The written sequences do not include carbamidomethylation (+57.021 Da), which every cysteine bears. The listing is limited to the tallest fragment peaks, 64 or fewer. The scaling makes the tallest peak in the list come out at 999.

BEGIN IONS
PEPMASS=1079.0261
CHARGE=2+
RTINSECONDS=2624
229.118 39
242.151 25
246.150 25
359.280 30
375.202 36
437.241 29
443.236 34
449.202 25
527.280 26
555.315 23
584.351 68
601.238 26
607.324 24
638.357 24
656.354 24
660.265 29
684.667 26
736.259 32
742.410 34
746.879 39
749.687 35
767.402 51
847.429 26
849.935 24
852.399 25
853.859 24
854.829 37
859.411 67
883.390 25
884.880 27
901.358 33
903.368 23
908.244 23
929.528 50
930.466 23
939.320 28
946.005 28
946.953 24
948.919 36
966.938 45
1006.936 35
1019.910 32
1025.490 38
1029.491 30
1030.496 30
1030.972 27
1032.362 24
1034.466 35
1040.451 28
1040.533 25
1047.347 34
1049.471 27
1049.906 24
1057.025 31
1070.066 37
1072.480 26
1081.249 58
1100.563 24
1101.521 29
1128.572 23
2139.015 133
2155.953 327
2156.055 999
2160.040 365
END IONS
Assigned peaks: 584.351 [y5], 742.410 [y7], 1128.572 [y10], 1029.491 [b11], 638.357 [y6-NH3], 1040.533 [y9-NH3], 1030.496 [b11+i]
Likeliest peptide: DALNSGDTAALAEWSAPIQAR
Certainty: 60%

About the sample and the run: Species listed for the study: Saccharomyces cerevisiae and Escherichia coli str. K-12 substr. W3110. Recorded for this sample: extract: newly synthesised protein eluate (amino acid-blocked streptavidin beads). Digestion of the proteins employed trypsin. MS used: Bruker Daltonics timsTOF series.